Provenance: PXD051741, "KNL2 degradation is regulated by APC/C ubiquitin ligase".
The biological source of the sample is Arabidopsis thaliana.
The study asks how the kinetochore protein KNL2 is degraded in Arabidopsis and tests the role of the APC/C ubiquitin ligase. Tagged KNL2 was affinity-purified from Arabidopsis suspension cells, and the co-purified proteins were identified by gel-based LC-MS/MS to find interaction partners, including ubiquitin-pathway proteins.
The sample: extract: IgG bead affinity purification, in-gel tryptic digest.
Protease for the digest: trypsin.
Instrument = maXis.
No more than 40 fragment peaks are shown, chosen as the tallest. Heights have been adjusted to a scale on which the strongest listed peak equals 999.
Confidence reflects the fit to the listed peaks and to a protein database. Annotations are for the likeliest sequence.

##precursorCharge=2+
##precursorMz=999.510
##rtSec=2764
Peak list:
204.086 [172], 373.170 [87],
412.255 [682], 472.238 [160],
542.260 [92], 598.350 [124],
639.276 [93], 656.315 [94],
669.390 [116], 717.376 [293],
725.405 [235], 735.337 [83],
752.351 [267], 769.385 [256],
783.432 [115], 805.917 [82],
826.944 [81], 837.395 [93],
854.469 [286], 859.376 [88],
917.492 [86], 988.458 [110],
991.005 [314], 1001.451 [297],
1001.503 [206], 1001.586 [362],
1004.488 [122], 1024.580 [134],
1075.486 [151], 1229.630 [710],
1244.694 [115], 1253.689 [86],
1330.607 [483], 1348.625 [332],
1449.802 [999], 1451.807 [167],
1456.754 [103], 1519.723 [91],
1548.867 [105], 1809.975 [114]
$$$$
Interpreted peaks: 717.376: y7; 917.492: y9 +SL; 1229.630: y13; 1456.754: y15 +NL; 542.260: b5; 769.385: b7 +NL; 639.276: b6-NH3; 752.351: b7-NH3; 991.005: p-NH3^2+
Call: QNGELNLPGSASLPSSGIEK
Reliability: weak
Precursor neutral mass: 1997.005 Da